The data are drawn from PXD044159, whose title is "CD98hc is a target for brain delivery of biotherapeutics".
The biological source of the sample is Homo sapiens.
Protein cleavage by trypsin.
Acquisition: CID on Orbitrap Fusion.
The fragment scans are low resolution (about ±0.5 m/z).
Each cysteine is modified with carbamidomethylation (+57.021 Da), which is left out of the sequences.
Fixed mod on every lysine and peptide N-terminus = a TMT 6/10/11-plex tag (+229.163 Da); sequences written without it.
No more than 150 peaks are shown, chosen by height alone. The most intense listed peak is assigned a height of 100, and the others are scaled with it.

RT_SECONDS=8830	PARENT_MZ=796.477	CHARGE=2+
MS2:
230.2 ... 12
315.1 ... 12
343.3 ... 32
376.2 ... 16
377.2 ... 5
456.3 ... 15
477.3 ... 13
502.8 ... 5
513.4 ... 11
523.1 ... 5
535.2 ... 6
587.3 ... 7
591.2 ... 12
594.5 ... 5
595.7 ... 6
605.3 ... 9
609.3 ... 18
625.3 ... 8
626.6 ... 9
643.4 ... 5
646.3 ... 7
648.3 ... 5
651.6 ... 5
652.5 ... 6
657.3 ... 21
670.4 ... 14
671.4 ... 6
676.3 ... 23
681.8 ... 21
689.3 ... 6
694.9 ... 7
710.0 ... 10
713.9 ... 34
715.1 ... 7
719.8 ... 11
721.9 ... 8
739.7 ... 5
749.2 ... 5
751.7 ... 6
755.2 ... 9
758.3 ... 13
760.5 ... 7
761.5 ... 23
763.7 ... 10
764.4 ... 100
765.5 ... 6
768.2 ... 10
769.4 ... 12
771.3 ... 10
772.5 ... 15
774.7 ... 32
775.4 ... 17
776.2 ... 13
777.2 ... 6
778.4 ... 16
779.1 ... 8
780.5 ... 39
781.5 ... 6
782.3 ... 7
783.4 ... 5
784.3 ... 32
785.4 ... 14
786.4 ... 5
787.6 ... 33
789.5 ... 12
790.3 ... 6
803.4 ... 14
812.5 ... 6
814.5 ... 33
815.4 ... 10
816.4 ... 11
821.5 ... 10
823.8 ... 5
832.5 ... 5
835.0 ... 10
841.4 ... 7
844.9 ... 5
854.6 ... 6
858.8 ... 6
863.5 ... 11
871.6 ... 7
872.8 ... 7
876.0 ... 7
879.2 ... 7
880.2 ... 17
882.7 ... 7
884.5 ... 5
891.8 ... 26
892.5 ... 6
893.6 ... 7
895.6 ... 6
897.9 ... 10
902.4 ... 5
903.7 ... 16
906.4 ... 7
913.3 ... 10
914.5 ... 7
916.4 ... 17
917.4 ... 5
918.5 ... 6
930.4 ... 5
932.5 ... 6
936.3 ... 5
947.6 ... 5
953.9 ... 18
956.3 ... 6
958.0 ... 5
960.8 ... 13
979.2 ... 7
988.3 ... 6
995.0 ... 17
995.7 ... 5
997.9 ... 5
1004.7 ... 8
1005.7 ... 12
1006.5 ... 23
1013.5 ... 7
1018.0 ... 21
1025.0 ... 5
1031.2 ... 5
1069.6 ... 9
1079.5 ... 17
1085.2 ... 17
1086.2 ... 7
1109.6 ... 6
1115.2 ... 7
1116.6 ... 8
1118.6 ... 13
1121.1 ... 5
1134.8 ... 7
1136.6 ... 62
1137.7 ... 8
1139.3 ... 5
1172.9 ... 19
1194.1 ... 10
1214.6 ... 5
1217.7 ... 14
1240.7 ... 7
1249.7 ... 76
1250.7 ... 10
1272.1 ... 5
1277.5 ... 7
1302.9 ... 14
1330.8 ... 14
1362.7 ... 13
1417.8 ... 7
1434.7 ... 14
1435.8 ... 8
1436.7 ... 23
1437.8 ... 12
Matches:
1. ILGYLNTNVLSR (prob. 90%)
Formula: C69[13C]4H123N18[15N]O20 | Monoisotopic mass: 1590.9296 Da | Cleavages seen: 11 of 11 | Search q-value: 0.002 | Neutral mass: 1590.939 Da | Order not shown by the fragments: none
What each peak is: 1249.7 y11, 1136.6 y10, 787.6 parent-H2O++, 343.3 b1, 761.5 a5, 676.3 b4, 1079.5 y9, 916.4 y8, 903.7 b6, 456.3 b2, 803.4 y7, 1217.7 b9, 1330.8 b10, 1118.6 b8, 789.5 b5, 315.1 a1, 513.4 b3, 1250.7 y11 isotope, 1137.7 y10 isotope, 1004.7 b7, 1417.8 b11, 790.3 b5 isotope, 689.3 y6, 917.4 y8 isotope, 648.3 a4